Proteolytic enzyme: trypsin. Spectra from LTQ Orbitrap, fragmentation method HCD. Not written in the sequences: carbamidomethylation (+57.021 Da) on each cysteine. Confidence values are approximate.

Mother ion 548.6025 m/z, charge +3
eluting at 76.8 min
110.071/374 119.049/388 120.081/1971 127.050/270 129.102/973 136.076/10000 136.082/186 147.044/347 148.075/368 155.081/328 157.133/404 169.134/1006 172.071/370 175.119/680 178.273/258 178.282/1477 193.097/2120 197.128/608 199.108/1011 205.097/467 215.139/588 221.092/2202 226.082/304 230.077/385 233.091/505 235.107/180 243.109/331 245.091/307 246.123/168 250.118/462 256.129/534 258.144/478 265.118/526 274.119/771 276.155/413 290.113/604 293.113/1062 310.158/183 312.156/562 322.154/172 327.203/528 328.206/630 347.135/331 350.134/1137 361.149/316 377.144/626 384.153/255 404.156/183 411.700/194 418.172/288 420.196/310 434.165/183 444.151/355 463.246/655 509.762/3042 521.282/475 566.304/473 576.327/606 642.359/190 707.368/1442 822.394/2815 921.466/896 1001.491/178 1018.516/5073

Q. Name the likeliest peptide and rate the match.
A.
1. YGYEIPVDMLCKR (99%)

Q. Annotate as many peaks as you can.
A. 136.076 = Y immonium, 169.134 = int. PV-CO, 175.119 = y1, 193.097 = a2, 197.128 = int. PV, 221.092 = b2, 265.118 = int. YE-CO, 293.113 = int. YE, 312.156 = int. PVD, 350.134 = int. GYE, 384.153 = b3, 411.700 = y6²⁺, 463.246 = y3, 509.762 = y8²⁺, 566.304 = y9²⁺, 576.327 = y4, 707.368 = y5, 822.394 = b7, 921.466 = y7, 1001.491 = y8-NH3, 1018.516 = y8

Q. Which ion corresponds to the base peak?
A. The ion at m/z 136.076 is Y immonium, corresponding to the immonium ion of tyrosine.

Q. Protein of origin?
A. Proteasome subunit alpha type-6 (Psma6, Q9QUM9), residues 105 to 117.

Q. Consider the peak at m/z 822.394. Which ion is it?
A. The ion at m/z 822.394 is b7, corresponding to the first 7 residues (YGYEIPV), charge 1+.

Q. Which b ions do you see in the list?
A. b2, b3 and b7.